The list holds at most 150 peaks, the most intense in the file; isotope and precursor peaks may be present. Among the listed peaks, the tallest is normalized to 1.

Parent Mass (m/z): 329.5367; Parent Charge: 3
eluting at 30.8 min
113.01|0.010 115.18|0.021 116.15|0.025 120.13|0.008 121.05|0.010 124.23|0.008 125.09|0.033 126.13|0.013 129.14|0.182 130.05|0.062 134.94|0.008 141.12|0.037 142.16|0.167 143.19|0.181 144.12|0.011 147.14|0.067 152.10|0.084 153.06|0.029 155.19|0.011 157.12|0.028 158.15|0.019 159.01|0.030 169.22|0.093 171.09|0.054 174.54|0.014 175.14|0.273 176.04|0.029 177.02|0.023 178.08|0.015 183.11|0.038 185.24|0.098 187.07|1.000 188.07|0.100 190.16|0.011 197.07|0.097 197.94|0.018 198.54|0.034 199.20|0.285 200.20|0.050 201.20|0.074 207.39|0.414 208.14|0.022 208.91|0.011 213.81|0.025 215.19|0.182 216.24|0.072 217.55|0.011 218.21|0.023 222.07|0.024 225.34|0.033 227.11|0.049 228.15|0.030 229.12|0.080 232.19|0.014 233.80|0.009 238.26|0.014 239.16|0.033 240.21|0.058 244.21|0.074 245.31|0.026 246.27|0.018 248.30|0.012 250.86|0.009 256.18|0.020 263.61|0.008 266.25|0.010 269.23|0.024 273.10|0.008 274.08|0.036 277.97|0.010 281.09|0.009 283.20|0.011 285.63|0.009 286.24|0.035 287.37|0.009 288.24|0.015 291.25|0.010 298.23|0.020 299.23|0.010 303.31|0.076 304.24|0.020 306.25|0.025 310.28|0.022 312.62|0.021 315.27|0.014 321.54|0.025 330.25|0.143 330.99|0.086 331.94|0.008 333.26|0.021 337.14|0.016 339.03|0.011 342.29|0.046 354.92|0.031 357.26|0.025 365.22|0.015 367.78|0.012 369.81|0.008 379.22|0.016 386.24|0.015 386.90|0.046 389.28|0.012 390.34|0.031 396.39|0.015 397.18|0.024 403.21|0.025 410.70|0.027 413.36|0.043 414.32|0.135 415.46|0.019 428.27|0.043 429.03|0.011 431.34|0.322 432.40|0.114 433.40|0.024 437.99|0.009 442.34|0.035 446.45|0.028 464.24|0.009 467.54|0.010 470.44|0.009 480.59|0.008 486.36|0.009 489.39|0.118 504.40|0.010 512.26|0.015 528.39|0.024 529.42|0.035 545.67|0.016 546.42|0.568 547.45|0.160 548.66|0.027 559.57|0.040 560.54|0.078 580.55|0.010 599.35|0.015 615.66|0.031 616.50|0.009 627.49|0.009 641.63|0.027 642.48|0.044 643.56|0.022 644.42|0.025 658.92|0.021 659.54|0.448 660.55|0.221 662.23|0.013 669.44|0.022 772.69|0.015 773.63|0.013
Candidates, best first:
#1 LTLLDQKR	confident
Formula: C43H79N13O13; Theoretical neutral mass: 985.5920 Da; Mass error: -3.8 ppm; Share of listed intensity explained: 42%; Bond coverage: 6 of 7; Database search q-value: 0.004; Residues whose order the peaks leave open: L1-T2
Fragment ions:
y(1)	175.14
y(2)	303.31
y(2)++	152.10
y(3)	431.34
y(4)	546.42
y(5)	659.54
b(2)	215.19
y(3)-NH3	414.32
b(3)-H2O	310.28
a(2)	187.07
y(3)-NH3 isotope	415.46
y(3) isotope	432.40
y(4) isotope	547.45
y(5) isotope	660.55

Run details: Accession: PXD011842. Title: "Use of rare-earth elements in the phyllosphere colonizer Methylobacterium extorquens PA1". This sample is of Methylorubrum extorquens PA1 origin. Recorded for this sample: strain: PA1; material: bacterial cells. Enzymatic digestion was performed using trypsin. Acquired on Orbitrap Fusion with HCD. Low-resolution MS/MS; allow 0.5 m/z on fragment masses.